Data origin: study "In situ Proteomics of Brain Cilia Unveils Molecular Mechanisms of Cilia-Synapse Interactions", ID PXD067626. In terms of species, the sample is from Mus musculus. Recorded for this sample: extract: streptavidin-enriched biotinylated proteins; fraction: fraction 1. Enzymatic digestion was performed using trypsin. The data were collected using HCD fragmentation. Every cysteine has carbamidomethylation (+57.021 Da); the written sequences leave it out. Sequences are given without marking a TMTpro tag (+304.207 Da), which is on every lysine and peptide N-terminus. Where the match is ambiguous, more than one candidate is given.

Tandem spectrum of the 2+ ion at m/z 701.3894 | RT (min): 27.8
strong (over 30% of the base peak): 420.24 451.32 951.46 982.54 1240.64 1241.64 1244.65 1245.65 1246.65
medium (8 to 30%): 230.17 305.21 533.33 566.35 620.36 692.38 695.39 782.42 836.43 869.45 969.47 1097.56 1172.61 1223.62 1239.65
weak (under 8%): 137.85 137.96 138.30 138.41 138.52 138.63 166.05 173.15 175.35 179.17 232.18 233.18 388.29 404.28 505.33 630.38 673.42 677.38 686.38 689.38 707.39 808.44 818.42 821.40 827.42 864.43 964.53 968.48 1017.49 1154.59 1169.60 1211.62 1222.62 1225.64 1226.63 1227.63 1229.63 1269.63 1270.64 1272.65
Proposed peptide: DLSSEDK (prob. 0.99)
Molecular formula: C47[13C]14H102N10[15N]4O22
Precursor error: -0.1 ppm
Intensity explained: 37%
Protein's organism: Mus musculus
Fragment matches: 451.32 -> y1, 566.35 -> y2, 695.39 -> y3, 782.42 -> y4, 869.45 -> y5, 982.54 -> y6, 420.24 -> b1, 533.33 -> b2, 620.36 -> b3, 707.39 -> b4, 836.43 -> b5, 951.46 -> b6, 677.38 -> y3-H2O, 964.53 -> y6-H2O, 689.38 -> b4-H2O, 818.42 -> b5-H2O, 505.33 -> a2, 808.44 -> a5, 692.38 -> precursor-H2O++, 305.21 -> intact tag